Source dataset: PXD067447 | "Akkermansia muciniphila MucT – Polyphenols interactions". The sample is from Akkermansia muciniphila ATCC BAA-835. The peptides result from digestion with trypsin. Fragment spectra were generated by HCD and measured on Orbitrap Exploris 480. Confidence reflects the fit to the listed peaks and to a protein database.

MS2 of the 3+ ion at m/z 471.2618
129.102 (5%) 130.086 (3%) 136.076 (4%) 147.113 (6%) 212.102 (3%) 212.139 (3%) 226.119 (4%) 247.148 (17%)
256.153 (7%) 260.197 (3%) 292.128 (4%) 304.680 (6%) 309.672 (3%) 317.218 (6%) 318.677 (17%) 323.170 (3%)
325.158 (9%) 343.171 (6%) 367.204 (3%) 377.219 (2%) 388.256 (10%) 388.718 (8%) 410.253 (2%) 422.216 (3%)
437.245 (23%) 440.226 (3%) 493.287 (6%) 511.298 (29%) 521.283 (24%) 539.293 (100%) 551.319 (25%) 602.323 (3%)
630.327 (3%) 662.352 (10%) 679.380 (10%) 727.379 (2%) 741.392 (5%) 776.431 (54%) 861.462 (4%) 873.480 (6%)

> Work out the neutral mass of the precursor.
That works out to 1410.764 Da: (m/z − 1.00728) × 3.

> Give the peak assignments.
m/z 147.11: y1
m/z 260.20: y2
m/z 317.22: y3
m/z 388.26: y4
m/z 551.32: y5
m/z 679.38: y6
m/z 776.43: y7
m/z 388.72: y7(2+)
m/z 873.48: y8
m/z 437.25: y8(2+)
m/z 343.17: b3
m/z 440.23: b4
m/z 539.29: b5
m/z 318.68: b6(2+)
m/z 367.20: b7(2+)
m/z 861.46: b8
m/z 129.10: y1-18
m/z 130.09: y1-17
m/z 662.35: y6-17
m/z 325.16: b3-18
m/z 422.22: b4-18
m/z 212.10: b4-17(2+)
m/z 521.28: b5-18
m/z 309.67: b6-18(2+)
m/z 511.30: a5
m/z 226.12: int PQ
m/z 292.13: int QY
m/z 323.17: int PPQ
m/z 410.25: int GRPV
m/z 630.33: int PQYAGL
m/z 136.08: Imm-Y

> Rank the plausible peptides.
EGRPVPPQYAGLK
Match confidence: firm, 99%

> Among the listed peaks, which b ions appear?
b3, b4, b5, b6, b7 and b8.